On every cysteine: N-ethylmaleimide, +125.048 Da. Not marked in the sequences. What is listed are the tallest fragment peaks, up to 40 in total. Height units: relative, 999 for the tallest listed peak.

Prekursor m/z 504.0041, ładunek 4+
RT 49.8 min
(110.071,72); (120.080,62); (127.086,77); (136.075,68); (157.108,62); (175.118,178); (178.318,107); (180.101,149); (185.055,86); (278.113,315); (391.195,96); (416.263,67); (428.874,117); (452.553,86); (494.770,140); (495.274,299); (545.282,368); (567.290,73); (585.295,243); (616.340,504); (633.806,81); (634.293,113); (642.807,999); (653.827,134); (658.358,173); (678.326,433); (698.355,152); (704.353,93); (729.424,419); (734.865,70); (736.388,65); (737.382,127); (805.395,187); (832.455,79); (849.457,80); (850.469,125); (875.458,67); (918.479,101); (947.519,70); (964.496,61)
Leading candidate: IM(ox)GLNLADGGHLTHGAYTR (99%)
Chemical formula: C86H137N27O27S | Mass error: -1.2 ppm | Matched intensity: 46% | Organism: Rhodotorula toruloides | Precursor neutral mass: 2011.987 Da | Order taken from the database: I1-N5, G9-H11, G15-T18
Labelled peaks: 110.071: imm. H, 136.075: imm. Y, 157.108: y1-18, 175.118: y1, 428.874: y12(3+), 452.553: y13(3+), 567.290: y5, 585.295: y11(2+), 633.806: y12-18(2+), 634.293: y12-17(2+), 642.807: y12(2+), 658.358: b6, 678.326: y13(2+), 704.353: y6, 734.865: y14(2+), 805.395: y7, 918.479: y8

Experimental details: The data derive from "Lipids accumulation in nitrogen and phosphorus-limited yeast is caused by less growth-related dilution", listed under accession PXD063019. Organisms in this study: Yarrowia lipolytica and Rhodotorula toruloides. Proteins were cut into peptides with trypsin. Dissociation method: HCD.